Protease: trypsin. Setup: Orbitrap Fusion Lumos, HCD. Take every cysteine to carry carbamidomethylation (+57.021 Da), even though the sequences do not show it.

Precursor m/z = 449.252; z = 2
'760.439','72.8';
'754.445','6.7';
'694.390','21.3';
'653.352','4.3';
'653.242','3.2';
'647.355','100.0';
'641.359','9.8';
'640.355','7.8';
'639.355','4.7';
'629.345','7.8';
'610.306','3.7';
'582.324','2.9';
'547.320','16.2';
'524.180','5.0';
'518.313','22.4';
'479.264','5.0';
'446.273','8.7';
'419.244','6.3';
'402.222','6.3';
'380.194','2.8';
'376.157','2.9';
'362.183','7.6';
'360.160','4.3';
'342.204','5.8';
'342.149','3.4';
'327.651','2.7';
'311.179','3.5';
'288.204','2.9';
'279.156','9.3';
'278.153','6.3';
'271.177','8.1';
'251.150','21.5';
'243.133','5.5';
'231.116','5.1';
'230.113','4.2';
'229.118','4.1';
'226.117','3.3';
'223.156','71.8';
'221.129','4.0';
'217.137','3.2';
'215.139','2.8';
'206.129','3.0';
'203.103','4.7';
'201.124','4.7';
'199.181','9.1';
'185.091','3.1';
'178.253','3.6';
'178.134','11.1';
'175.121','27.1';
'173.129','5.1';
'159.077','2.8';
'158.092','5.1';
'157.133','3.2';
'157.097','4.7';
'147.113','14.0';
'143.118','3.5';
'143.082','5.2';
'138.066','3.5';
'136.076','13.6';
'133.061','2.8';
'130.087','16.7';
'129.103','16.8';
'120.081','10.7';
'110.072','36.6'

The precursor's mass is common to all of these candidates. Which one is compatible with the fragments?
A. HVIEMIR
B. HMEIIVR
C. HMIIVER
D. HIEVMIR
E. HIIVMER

It is D, HIEVMIR. Matching b and y ions: 6 for A, 2 for B, 2 for C, 10 for D and 4 for E.

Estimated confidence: 99%
Peaks accounted for:
110.072	imm H
158.092	y1-NH3
175.121	y1
201.124	EV-CO internal
215.139	IE-CO internal
223.156	a2
229.118	EV internal
231.116	VM internal
243.133	IE internal
251.150	b2
271.177	y2-NH3
288.204	y2
342.149	EVM-H2O internal
342.204	IEV internal
360.160	EVM internal
362.183	b3-H2O
380.194	b3
402.222	y3-NH3
419.244	y3
479.264	b4
518.313	y4
610.306	b5
629.345	y5-H2O
647.355	y5
760.439	y6